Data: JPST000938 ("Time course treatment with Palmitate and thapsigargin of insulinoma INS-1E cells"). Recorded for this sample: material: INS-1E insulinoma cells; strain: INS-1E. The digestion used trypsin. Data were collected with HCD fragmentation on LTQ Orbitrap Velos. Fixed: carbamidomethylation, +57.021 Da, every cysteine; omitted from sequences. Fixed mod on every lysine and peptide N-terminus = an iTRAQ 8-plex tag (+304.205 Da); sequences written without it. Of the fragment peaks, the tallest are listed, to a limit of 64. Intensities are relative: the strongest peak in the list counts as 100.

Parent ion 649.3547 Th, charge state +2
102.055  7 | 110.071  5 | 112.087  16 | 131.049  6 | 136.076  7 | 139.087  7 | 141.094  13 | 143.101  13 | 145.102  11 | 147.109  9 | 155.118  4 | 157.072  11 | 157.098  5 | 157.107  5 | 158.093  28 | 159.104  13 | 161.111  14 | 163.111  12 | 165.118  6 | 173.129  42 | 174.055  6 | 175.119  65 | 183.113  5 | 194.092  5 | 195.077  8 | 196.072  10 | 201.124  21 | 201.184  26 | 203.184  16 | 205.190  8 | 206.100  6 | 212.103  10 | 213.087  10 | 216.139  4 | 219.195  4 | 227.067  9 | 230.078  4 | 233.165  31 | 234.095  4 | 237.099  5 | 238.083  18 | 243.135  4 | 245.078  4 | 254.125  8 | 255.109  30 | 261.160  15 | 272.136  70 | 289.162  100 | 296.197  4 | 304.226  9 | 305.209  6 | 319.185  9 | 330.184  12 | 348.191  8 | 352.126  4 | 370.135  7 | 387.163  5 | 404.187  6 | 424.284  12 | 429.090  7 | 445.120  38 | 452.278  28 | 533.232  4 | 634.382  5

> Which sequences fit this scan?
FISIEDNR [firm, 99%]

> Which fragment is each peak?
{"y1": 175.119, "y2": 289.162, "y3": 404.187, "y4": 533.232, "b1": 452.278, "y1-H2O": 157.107, "y1-NH3": 158.093, "y2-NH3": 272.136, "y3-NH3": 387.163, "b3-H2O": 634.382, "a1": 424.284, "imm(E)": 102.055, "imm(R-NH3)": 112.087, "cleaved tag": 305.209}